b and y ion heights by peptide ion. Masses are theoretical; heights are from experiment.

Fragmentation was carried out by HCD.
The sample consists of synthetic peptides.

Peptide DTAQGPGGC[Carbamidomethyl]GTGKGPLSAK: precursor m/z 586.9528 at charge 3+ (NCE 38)
643.830 [1000] y14^2
672.340 [945] y15^2
572.340 [909] y6
217.082 [727] b2
305.182 [691] y3
147.113 [563] y1
915.526 [545] y10
757.457 [473] y8
218.150 [455] y2
1189.599 [400] y13
515.319 [345] y5
595.303 [345] y13^2
566.793 [309] y12^2
538.282 [182] y11^2
858.504 [182] y9
1075.556 [182] y11
288.119 [146] b3
700.435 [146] y7
1132.578 [127] y12
473.199 [91] b5
418.266 [55] y4
458.267 [55] y10^2
771.354 [55] b17^2

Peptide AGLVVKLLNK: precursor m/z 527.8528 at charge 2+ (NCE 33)
714.487 [1000] y6
242.150 [750] b3
615.419 [530] y5
813.556 [500] y7
147.113 [370] y1
341.218 [360] b4
487.324 [300] y4
492.334 [300] y9^2
261.156 [260] y2
407.281 [240] y7^2
374.240 [210] y3
463.823 [190] y8^2
681.466 [150] b7
794.550 [110] b8
440.287 [80] b5
908.593 [80] b9
357.747 [70] y6^2
129.066 [60] b2
568.382 [60] b6
926.640 [50] y8
983.661 [30] y9

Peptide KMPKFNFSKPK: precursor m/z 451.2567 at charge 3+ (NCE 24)
546.814 [1000] y9^2
612.334 [430] y10^2
459.293 [70] y4
244.166 [60] y2
498.287 [60] y8^2
867.472 [60] y7
260.143 [50] b2
603.329 [50] b10^2
606.361 [50] y5
554.802 [40] b9^2
720.404 [40] y6
147.113 [20] y1
434.240 [20] y7^2
980.502 [20] b8
357.195 [10] b3
485.290 [10] b4

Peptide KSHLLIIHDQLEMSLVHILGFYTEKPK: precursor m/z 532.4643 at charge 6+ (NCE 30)
602.351 [1000] y5
244.166 [589] y2
665.700 [500] b17^3
501.303 [411] y4
765.414 [322] y6
593.341 [303] b10^2
760.096 [268] b20^3
353.193 [250] b3
372.261 [250] y3
714.404 [250] b12^2
666.869 [196] y11^2
929.516 [196] b16^2
969.504 [179] y8
301.679 [161] y5^2
529.311 [161] b9^2
649.883 [161] b11^2
703.394 [161] b18^3
816.461 [161] y14^2
251.155 [143] y4^2
466.277 [143] b4
541.798 [125] y9^2
823.440 [125] b14^2
383.211 [107] y6^2
395.896 [107] b10^3
147.113 [89] y1
579.361 [89] b5
881.982 [89] y15^2
1082.588 [89] y9
290.184 [71] b5^2
485.256 [71] y8^2
544.643 [71] y14^3
588.324 [71] y15^3
716.403 [71] y12^2
779.924 [71] b13^2
177.100 [54] b3^2
444.915 [54] y11^3
471.798 [54] b8^2
598.340 [54] y10^2
805.529 [54] b7
879.982 [54] b15^2
946.503 [54] y16^2
216.134 [36] b2
476.605 [36] b12^3
772.945 [36] y13^2
863.473 [36] b22^3
912.483 [36] y7
1195.672 [36] y10
233.642 [18] b4^2
456.745 [18] y7^2
549.296 [18] b14^3

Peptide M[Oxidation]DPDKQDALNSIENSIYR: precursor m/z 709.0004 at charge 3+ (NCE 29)
781.384 [1000] y6
917.367 [444] b8
652.341 [389] y5
981.500 [361] y8
1095.543 [361] y9
263.070 [306] b2
894.468 [278] y7
175.119 [222] y1
459.187 [222] b8^2
931.966 [222] y16^2
1030.451 [167] b9
423.669 [111] b7^2
572.751 [111] b10^2
616.267 [111] b11^2
338.182 [83] y2
538.298 [83] y4
883.439 [83] y15^2
825.926 [56] y14^2
1231.526 [56] b11

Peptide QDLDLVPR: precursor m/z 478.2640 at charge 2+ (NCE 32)
484.324 [1000] y4
599.351 [980] y5
272.172 [850] y2
712.435 [630] y6
371.240 [540] y3
827.462 [300] y7
244.093 [210] b2
175.119 [180] y1
357.177 [50] b3
472.204 [30] b4

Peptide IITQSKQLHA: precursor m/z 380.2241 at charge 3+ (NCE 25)
456.749 [1000] y8^2
513.291 [660] y9^2
683.383 [240] y6
227.114 [90] y2
406.225 [80] y7^2
811.442 [70] y7
227.175 [60] b2
525.309 [50] b9^2
340.198 [40] y3
596.352 [40] y5
468.257 [20] y4
799.467 [20] b7
912.490 [20] y8
342.195 [10] y6^2

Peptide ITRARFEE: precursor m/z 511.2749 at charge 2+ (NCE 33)
437.748 [1000] b7^2
299.693 [709] b5^2
651.310 [636] y5
148.060 [436] y1
454.733 [382] y7^2
373.227 [236] b6^2
404.209 [218] y6^2
215.139 [200] b2
371.240 [182] b3
580.273 [109] y4
424.171 [73] y3

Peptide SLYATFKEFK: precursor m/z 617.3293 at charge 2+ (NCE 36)
870.472 [1000] y7
201.123 [900] b2
799.435 [810] y6
1033.535 [740] y8
294.181 [550] y2
551.319 [480] y4
698.387 [430] y5
423.224 [330] y3
147.113 [320] y1
364.187 [300] b3
517.271 [190] y8^2
400.221 [130] y6^2
435.740 [120] y7^2
406.221 [110] b7^2
940.477 [90] b8
435.224 [60] b4
349.697 [20] y5^2
536.271 [20] b5

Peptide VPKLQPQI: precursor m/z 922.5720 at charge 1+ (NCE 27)
566.366 [1000] b5
357.213 [180] y3
438.307 [90] b4
485.272 [90] y4
726.451 [80] y6
325.223 [70] b3
791.477 [70] b7
823.504 [60] y7

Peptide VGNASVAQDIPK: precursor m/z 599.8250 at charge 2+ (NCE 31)
244.166 [1000] y2
857.473 [810] y8
671.372 [610] y6
147.113 [510] y1
271.140 [440] b3
770.441 [410] y7
928.510 [270] y9
342.177 [220] b4
1099.574 [210] y11
157.097 [190] b2
357.250 [150] y3
472.277 [100] y4
1042.553 [80] y10
429.209 [60] b5
528.278 [50] b6
727.373 [40] b8

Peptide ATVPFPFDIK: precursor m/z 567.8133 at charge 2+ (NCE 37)
619.345 [1000] y5
863.466 [280] y7
260.197 [270] y2
173.092 [170] b2
766.413 [160] y6
375.224 [130] y3
147.113 [100] y1
522.292 [60] y4
432.237 [50] y7^2
310.176 [30] y5^2
962.535 [20] y8

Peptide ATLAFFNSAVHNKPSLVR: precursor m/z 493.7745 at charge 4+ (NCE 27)
734.905 [1000] y13^2
661.370 [910] y12^2
539.295 [610] y14^3
808.439 [410] y14^2
604.349 [340] y11^2
562.974 [320] y15^3
173.092 [270] b2
490.272 [240] y13^3
571.356 [230] y5
843.957 [210] y15^2
475.780 [140] y8^2
525.314 [110] y9^2
560.833 [110] y10^2
286.176 [100] b3
600.669 [100] y16^3
813.494 [80] y7
950.553 [70] y8
175.119 [60] y1
357.213 [60] b4
407.251 [40] y7^2
441.249 [40] y12^3
699.451 [30] y6
403.235 [20] y11^3
1049.621 [20] y9

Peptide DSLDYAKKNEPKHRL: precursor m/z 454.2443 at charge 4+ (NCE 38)
610.865 [1000] y10^2
461.933 [940] y11^3
500.276 [800] y12^3
203.066 [460] b2
692.396 [400] y11^2
749.910 [390] y12^2
537.970 [220] y13^3
316.150 [180] b3
407.579 [170] y10^3
325.708 [130] y5^2
213.135 [100] y3^2
425.262 [90] y3
511.299 [90] y8^2
566.981 [80] y14^3
575.346 [60] y9^2
447.251 [40] y7^2
650.410 [40] y5
431.177 [30] b4
553.357 [30] y4
893.495 [30] y7
288.203 [20] y2
1220.722 [10] y10